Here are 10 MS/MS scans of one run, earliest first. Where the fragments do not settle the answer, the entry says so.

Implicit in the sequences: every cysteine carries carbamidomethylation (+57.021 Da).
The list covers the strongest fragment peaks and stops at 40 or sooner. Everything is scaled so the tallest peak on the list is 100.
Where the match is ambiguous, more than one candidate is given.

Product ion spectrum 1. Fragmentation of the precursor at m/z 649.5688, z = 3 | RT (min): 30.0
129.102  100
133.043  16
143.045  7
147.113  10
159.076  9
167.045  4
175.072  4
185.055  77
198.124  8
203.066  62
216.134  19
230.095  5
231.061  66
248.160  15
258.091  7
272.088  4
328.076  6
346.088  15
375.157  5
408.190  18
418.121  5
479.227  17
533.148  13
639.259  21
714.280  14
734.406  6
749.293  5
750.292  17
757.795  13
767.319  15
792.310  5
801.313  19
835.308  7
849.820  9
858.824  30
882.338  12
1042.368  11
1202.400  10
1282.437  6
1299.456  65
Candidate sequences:
#1 DDDSSKPCCDQCACTK, probability 0.75
Peak assignments: 147.113 = y1; 248.160 = y2; 408.190 = y3; 479.227 = y4; 639.259 = y5; 767.319 = y6; 882.338 = y7; 1042.368 = y8; 1202.400 = y9; 1299.456 = y10; 714.280 = y11++; 757.795 = y12++; 801.313 = y13++; 858.824 = y14++; 231.061 = b2; 346.088 = b3; 129.102 = y1-H2O; 750.292 = y6-NH3; 375.157 = y6-H2O++; 1282.437 = y10-NH3; 792.310 = y13-H2O++; 849.820 = y14-H2O++; 328.076 = b3-H2O; 203.066 = a2; 175.072 = int(SS); 198.124 = int(SK-H2O); 216.134 = int(SK); 230.095 = int(PC-CO); 258.091 = int(PC); 418.121 = int(PCC); 533.148 = int(PCCD); 133.043 = C(cam) immonium

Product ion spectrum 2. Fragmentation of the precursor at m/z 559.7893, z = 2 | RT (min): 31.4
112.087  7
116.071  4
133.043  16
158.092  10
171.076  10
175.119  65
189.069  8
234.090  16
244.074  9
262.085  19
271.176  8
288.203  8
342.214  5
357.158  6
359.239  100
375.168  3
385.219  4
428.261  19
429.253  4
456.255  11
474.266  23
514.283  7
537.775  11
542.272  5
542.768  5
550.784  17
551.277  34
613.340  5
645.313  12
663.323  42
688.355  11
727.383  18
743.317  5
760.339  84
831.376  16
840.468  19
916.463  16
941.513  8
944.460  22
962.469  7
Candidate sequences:
#1 CTLNRN[Deamidated]ALR, probability 0.99
Chemical formula: C44H79N17O15S
Bonds covered: 6 of 8
Peak assignments: 175.119 = y1; 288.203 = y2; 359.239 = y3; 474.266 = y4; 429.253 = y7++; 262.085 = b2; 375.168 = b3; 645.313 = b5; 760.339 = b6; 831.376 = b7; 944.460 = b8; 158.092 = y1-NH3; 271.176 = y2-NH3; 342.214 = y3-NH3; 456.255 = y4-H2O; 613.340 = y5-NH3; 727.383 = y6-NH3; 840.468 = y7-NH3; 941.513 = y8-NH3; 244.074 = b2-H2O; 357.158 = b3-H2O; 743.317 = b6-NH3; 133.043 = a1; 234.090 = a2; 916.463 = a8; 550.784 = precursor-H2O++; 551.277 = precursor-NH3++; 112.087 = R-NH3 immonium

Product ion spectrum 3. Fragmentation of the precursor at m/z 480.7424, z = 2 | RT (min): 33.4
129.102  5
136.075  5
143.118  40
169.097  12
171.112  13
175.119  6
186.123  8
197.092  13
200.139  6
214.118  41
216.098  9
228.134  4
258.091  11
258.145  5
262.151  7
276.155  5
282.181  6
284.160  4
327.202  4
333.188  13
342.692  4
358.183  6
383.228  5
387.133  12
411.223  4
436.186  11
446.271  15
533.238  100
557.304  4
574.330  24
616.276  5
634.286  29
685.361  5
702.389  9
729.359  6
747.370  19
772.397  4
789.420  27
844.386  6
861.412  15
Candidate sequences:
#1 VNLTPCEK, probability 0.99
Chemical formula: C40H69N11O14S
Bonds covered: 6 of 7
Peak assignments: 276.155 = y2; 436.186 = y3; 533.238 = y4; 634.286 = y5; 747.370 = y6; 861.412 = y7; 214.118 = b2; 327.202 = b3; 129.102 = y1-H2O; 258.145 = y2-H2O; 616.276 = y5-H2O; 729.359 = y6-H2O; 844.386 = y7-NH3; 197.092 = b2-NH3; 411.223 = b4-NH3; 186.123 = a2; 200.139 = int(NL-CO); 228.134 = int(NL); 258.091 = int(PC); 387.133 = int(PCE)

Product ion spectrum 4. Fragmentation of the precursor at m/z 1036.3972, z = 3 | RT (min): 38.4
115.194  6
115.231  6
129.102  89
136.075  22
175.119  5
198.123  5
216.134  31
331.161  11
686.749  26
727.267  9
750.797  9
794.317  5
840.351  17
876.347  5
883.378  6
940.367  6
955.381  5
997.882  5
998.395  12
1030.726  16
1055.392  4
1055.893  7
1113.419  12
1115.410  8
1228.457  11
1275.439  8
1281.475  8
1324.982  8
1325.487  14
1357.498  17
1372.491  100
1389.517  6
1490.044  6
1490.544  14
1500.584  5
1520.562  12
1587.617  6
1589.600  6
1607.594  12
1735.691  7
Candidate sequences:
#1 KSDQSSSYDDDEYSKPCCDLCMCTR, probability 0.99
Chemical formula: C121H187N35O51S5
Bonds covered: 19 of 24
Peak assignments: 175.119 = y1; 727.267 = y5; 840.351 = y6; 955.381 = y7; 1115.410 = y8; 1275.439 = y9; 1372.491 = y10; 686.749 = y10++; 1500.584 = y11; 750.797 = y11++; 1587.617 = y12; 794.317 = y12++; 940.367 = y14++; 997.882 = y15++; 1055.392 = y16++; 1281.475 = y20++; 1324.982 = y21++; 1490.044 = y24++; 216.134 = b2; 331.161 = b3; 883.378 = b8; 1228.457 = b11; 1357.498 = b12; 1520.562 = b13; 1607.594 = b14; 1735.691 = b15; 198.123 = b2-H2O; 1030.726 = precursor-NH3+++; 136.075 = Y immonium; 1055.893 = y16++ iso1; 1325.487 = y21++ iso1; 1490.544 = y24++ iso1

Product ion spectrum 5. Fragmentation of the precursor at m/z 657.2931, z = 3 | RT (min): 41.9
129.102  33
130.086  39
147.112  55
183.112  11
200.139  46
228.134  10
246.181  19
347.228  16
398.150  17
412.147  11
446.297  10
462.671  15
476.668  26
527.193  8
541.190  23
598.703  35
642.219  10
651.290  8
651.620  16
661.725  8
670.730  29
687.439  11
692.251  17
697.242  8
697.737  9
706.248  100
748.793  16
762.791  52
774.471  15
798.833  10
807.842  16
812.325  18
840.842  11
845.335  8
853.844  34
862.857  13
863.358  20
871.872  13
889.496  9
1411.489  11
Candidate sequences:
#1 NLQGENEEEDSGAIVTVK + a calcium ion in place of two protons (+37.947 Da) (site open), probability 0.90
Protein match: Glycinin G2 (GY2, P04405)
Peak assignments: 147.112 = y1; 246.181 = y2; 347.228 = y3; 446.297 = y4; 687.439 = y7; 774.471 = y8; 889.496 = y9; 807.842 = y15++; 871.872 = y16++; 228.134 = b2; 1411.489 = b13; 129.102 = y1-H2O; 130.086 = y1-NH3; 798.833 = y15-H2O++; 863.358 = y16-NH3++; 200.139 = a2; 651.290 = precursor-H2O+++; 651.620 = precursor-NH3+++

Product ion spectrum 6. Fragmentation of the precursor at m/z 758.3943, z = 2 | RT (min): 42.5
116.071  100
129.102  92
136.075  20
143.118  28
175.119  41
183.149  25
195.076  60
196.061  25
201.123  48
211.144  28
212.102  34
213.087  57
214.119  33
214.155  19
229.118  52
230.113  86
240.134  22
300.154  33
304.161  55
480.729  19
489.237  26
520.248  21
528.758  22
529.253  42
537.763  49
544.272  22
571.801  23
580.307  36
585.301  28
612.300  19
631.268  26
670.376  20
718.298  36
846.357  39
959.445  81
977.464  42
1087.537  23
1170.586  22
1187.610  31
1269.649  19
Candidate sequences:
#1 QLKYQGN[Deamidated]SGPLVNP, probability 0.55
#2 QLKYQ[Deamidated]GNSGPLVNP, probability 0.20
#3 Q[Deamidated]LKYQGNSGPLVNP, probability 0.05
Peak assignments for the first candidate: 116.071 = y1; 230.113 = y2; 977.464 = b9; 489.237 = b9++; 537.763 = b10++; 1187.610 = b11; 212.102 = y2-H2O; 213.087 = y2-NH3; 480.729 = b9-NH3++; 528.758 = b10-H2O++; 529.253 = b10-NH3++; 1170.586 = b11-NH3; 585.301 = b11-H2O++; 1269.649 = b12-NH3; 214.155 = a2; 183.149 = int(PL-CO); 211.144 = int(PL); 214.119 = int(VN); 136.075 = Y immonium

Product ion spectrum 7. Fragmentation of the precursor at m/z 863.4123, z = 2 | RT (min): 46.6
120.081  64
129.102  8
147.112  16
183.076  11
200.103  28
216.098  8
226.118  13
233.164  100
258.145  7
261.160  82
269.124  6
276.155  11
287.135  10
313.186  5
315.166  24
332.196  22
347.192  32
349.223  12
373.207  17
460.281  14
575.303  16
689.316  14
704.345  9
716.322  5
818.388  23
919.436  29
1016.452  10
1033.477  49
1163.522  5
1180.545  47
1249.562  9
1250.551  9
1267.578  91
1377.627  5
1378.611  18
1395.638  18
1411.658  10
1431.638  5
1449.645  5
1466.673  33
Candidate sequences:
#1 HNIGQTSSPDIFNPQA, probability 0.35
#2 QASSASQMSNKELSEK isolated at M+1, probability 0.10
Peak assignments for the first candidate: 315.166 = y3; 1411.658 = b13; 200.103 = y2-H2O; 120.081 = F immonium

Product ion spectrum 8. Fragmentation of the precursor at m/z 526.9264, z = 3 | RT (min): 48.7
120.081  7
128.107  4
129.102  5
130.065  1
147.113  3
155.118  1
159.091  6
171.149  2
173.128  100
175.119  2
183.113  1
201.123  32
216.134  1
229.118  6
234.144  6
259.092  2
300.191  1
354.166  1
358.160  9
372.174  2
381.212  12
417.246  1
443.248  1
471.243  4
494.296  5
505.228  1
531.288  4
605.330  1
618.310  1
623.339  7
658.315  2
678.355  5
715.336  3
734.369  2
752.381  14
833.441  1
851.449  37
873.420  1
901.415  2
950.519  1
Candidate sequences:
#1 ARDTVDGWFNIER, probability 0.90
Chemical formula: C69H103N21O22
Bonds covered: 6 of 12
Peak assignments: 175.119 = y1; 417.246 = y3; 531.288 = y4; 678.355 = y5; 658.315 = b6; 715.336 = b7; 901.415 = b8; 873.420 = a8; 120.081 = F immonium; 159.091 = W immonium

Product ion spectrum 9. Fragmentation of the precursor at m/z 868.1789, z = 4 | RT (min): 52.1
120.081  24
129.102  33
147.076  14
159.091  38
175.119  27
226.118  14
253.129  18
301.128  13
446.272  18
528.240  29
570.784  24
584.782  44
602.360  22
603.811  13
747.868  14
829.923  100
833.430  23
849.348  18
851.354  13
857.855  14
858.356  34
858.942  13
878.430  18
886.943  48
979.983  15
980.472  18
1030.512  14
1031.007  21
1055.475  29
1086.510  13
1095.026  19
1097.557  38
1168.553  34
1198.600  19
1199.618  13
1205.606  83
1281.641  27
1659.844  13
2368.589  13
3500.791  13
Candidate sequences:
#1 PDNRIESEGGLIETWNPNNKPFQCAGVALSR, probability 0.90
Chemical formula: C149H233N45O49S
Bonds covered: 12 of 30
Protein match: Glycinin G1 (GY1, P04776)
Peak assignments: 175.119 = y1; 446.272 = y4; 602.360 = y6; 833.430 = y8; 1205.606 = y11; 829.923 = y15++; 886.943 = y16++; 979.983 = y17++; 1030.512 = y18++; 1095.026 = y19++; 1055.475 = b10; 528.240 = b10++; 1168.553 = b11; 584.782 = b11++; 1281.641 = b12; 878.430 = y16-NH3++; 1086.510 = y19-NH3++; 301.128 = int(WN); 120.081 = F immonium; 159.091 = W immonium; 1031.007 = y18++ iso1

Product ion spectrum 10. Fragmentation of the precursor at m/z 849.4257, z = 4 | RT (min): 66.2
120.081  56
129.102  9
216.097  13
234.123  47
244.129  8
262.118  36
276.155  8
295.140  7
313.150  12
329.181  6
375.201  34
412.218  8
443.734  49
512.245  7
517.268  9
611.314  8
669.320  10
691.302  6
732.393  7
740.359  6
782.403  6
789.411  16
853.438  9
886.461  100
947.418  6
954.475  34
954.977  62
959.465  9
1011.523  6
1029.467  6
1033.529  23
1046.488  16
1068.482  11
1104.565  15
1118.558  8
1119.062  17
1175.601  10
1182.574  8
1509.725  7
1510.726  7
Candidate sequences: no peptide assigned

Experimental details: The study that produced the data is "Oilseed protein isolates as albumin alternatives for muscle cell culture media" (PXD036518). The sample: organism: Glycine max; material: soybean protein isolate; extract: alkaline extraction, acid precipitation, soluble at pH 7.2, ultrafiltration 3 kDa. Enzyme: trypsin. Mass spectrometer Orbitrap Exploris 480, fragmentation HCD.